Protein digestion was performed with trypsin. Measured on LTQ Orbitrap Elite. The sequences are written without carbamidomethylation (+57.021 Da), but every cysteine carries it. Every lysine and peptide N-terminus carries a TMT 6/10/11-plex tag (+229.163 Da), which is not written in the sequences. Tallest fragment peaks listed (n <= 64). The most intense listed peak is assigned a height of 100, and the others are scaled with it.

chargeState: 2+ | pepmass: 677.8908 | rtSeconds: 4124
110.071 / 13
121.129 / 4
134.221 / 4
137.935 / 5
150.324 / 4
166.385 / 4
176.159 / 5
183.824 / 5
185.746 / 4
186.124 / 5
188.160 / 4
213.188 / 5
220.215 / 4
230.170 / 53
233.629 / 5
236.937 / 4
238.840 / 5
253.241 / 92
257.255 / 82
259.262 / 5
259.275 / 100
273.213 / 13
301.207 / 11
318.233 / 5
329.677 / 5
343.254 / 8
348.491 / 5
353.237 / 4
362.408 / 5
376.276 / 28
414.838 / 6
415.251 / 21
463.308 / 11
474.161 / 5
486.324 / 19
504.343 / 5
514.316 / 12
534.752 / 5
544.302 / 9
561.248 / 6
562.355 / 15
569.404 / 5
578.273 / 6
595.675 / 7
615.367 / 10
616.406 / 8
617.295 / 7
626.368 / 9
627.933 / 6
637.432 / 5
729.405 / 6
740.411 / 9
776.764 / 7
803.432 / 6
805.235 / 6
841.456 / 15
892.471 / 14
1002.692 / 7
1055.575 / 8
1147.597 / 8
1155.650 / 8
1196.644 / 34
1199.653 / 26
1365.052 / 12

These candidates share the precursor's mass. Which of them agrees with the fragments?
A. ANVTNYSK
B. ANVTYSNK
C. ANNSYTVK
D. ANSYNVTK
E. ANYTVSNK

Final answer: A, ANVTNYSK.

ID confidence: 99%
What each peak is:
* 230.170 = whole tag
* 273.213 = a1+
* 301.207 = b1+
* 376.276 = y1+
* 415.251 = b2+
* 463.308 = y2+
* 486.324 = a3+
* 514.316 = b3+
* 615.367 = b4+
* 626.368 = y3+
* 729.405 = b5+
* 740.411 = y4+
* 841.456 = y5+
* 892.471 = b6+